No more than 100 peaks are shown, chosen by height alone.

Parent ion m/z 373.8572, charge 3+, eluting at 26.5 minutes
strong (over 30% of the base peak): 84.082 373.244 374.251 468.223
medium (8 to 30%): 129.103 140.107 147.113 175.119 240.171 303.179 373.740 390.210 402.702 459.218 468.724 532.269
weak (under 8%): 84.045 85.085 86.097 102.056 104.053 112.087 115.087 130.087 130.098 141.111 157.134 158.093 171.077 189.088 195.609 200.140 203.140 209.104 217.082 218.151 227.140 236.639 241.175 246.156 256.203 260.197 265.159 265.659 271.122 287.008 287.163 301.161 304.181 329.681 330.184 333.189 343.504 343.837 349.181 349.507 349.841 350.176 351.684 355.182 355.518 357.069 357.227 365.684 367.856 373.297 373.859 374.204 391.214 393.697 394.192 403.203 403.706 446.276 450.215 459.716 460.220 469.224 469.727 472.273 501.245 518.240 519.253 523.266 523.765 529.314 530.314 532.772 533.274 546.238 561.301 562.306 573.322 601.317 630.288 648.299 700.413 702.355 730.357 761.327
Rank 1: K(prop)MREESGAR [moderate]; else (prop)-KMREESGAR [very weak]
Same sequence; the site is what is uncertain.
Fragment annotation (best match): y8(2+) at 468.223; y1 at 175.119; y8(2+)+i at 468.724; y7(2+) at 402.702; y4 at 390.210; y8-H2O(2+) at 459.218; y3 at 303.179; y7(2+)+i at 403.203; y8(2+)+2i at 469.224; immonium E at 102.056; y1-NH3 at 158.093; y8-H2O(2+)+i at 459.716; precursor(3+) at 373.859; y7-H2O(2+) at 393.697; immonium E-H2O at 84.045; y6 at 648.299; y5 at 519.253; y4+i at 391.214; immonium R-NH3 at 112.087; y7-NH3(2+) at 394.192; y2 at 246.156; a1 at 157.134; b4 at 601.317; b3 at 472.273; b5 at 730.357; b5(2+) at 365.684; precursor-H2O(3+) at 367.856; b4(2+) at 301.161; y6-H2O at 630.288; y8-H2O(2+)+2i at 460.220; internal MREE at 546.238; b3(2+) at 236.639; y7(2+)+2i at 403.706; y5-H2O at 501.245; a4 at 573.322; y3+i at 304.181; y4(2+) at 195.609; y8(2+)+3i at 469.727; immonium M at 104.053

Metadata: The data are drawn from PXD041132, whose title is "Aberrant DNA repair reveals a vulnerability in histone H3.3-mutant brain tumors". The material is from Homo sapiens. Sample conditions: strain: U2OS; material: cells (histone gel bands from total extract). Peptides were produced with trypsin as the protease. Acquired on Q Exactive HF with HCD.